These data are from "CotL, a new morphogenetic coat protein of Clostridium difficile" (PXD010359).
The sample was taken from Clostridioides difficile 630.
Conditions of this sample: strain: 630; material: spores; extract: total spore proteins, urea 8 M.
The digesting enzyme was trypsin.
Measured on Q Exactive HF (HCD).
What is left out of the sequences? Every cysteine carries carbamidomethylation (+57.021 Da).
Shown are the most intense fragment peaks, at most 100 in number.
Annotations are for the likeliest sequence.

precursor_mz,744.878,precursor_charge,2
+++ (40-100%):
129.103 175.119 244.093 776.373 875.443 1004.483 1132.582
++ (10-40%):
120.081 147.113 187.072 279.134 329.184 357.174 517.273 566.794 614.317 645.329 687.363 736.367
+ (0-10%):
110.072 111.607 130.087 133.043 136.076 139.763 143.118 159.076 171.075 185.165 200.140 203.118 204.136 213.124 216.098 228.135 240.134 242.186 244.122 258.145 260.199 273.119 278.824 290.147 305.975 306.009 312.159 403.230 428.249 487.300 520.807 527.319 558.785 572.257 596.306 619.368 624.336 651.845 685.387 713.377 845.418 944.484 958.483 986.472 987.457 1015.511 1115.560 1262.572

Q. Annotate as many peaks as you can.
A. 175.119 is y1+, 290.147 is y2+, 403.230 is y3+, 517.273 is y4+, 645.329 is y5+, 776.373 is y6+, 875.443 is y7+, 1004.483 is y8+, 1132.582 is y9+, 566.794 is y9++, 651.845 is y11++, 687.363 is y12++, 187.072 is b2+, 244.093 is b3+, 357.174 is b4+, 614.317 is b6+, 713.377 is b7+, 273.119 is y2-NH3+, 986.472 is y8-H2O+, 987.457 is y8-NH3+, 1115.560 is y9-NH3+, 596.306 is b6-H2O+, 159.076 is a2+, 216.098 is a3+, 329.184 is a4+, 685.387 is a7+, 736.367 is precursor-NH3++, 200.140 is internal NL-CO, 228.135 is internal NL, 240.134 is internal KE-H2O, 242.186 is internal LK, 258.145 is internal KE, 428.249 is internal GLKE

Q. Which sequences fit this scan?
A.
#1 DAGLKEVMQNLDR - 0.99

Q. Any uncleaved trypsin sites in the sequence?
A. Uncut after K5; total 1.